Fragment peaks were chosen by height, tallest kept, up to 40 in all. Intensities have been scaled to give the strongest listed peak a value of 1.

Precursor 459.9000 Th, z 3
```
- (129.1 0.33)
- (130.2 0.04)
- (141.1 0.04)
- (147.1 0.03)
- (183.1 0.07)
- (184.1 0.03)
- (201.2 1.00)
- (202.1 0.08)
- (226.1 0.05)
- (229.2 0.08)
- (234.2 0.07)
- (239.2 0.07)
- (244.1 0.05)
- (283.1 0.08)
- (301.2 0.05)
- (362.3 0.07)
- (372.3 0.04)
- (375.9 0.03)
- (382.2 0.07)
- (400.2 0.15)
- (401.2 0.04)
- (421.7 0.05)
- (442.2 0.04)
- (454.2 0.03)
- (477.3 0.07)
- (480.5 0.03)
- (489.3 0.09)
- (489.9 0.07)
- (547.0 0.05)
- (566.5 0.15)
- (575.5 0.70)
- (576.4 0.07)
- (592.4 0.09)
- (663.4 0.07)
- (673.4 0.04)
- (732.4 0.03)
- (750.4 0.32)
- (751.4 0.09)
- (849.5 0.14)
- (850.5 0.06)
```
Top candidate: DLGDKVSADDKSK, 0.99
Mods: none | Monoisotopic mass: 1376.6783 Da | Mass error: -0.1 ppm | Matched intensity: 76% | Backbone bonds with an ion: 11 of 12 | Source protein: Chaperone protein DnaK (dnaK, B8I305) | Observed mass: 1376.678 Da | Stretches of unproven order: D1-L2
Fragment ions: 201.2 [a2+], 575.5 [y11++], 129.1 [y1-H2O+], 750.4 [y7+], 566.5 [y11-H2O++], 849.5 [y8+], 751.4 [y7+ iso1], 489.3 [y9++], 592.4 [y5+], 229.2 [b2+], 663.4 [y6+], 234.2 [y2+], 362.3 [y3+], 477.3 [y4+], 239.2 [y4++], 850.5 [y8+ iso1], 547.0 [y10++], 732.4 [y7-H2O+], 147.1 [y1+], 375.9 [y7++]

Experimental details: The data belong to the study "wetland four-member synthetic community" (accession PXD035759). The sample: organism: Ruminiclostridium cellulolyticum + Desulfovibrio vulgaris + Methanospirillum hungatei + Methanosaeta concilii; strain: H10 + Hildenborough + JF-1 + GP6; material: cells (quad-culture cell pellet); medium: modified VM medium with 10 g/L cellulose. Enzyme: trypsin. Fragment spectra were generated by HCD and measured on LTQ Orbitrap Elite. Fragment tolerance: 0.5 m/z.